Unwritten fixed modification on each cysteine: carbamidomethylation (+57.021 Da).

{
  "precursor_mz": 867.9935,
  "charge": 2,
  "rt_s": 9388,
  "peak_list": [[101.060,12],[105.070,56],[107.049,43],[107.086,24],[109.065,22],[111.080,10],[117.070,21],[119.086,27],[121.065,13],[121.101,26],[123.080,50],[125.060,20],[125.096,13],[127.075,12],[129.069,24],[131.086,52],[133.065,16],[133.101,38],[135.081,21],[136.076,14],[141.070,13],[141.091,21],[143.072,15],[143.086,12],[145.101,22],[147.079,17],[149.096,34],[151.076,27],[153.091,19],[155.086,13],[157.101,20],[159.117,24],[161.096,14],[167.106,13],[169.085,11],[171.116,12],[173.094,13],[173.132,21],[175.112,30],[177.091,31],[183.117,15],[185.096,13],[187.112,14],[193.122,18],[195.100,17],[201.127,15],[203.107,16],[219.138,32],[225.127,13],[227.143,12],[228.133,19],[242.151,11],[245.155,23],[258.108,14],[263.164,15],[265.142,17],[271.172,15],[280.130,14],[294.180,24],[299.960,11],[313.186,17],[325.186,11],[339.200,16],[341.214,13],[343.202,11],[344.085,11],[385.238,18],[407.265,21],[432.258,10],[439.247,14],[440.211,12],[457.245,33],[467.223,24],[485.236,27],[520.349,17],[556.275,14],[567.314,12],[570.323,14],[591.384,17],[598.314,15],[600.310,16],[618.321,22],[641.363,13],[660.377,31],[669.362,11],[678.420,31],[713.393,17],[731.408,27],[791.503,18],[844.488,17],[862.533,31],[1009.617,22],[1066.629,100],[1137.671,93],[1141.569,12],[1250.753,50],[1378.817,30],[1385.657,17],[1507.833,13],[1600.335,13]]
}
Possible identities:
1. GGIEGALAGFAISAIIFK | 0.99
Modifications: none | Elemental formula: C82H131N19O22 | Theoretical neutral mass: 1733.9716 Da | Precursor mass error: +0.5 ppm | Intensity explained: 30% | Bonds covered: 13 of 17 | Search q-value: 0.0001 | Source protein: Respiratory supercomplex factor 2, mitochondrial (RCF2, P53721) | Protein positions: 19-36 | Precursor neutral mass: 1733.972 Da
Fragment ions: 228.133 b(3); 242.151 internal GAL; 258.108 internal EGA; 294.180 y(2); 313.186 internal GALA; 407.265 y(3); 467.223 b(6)-H2O; 485.236 b(6); 520.349 y(4); 570.323 a(7); 591.384 y(5); 598.314 b(7); 641.363 a(8); 669.362 b(8); 678.420 y(6); 791.503 y(7); 862.533 y(8); 1009.617 y(9); 1066.629 y(10); 1137.671 y(11); 1250.753 y(12); 1378.817 y(14); 1507.833 y(15)

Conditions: Taxonomy: Saccharomyces cerevisiae. Sample conditions: material: mitochondria. Proteins were cut into peptides with trypsin. The experiment used Orbitrap Exploris 480 as its mass spectrometer.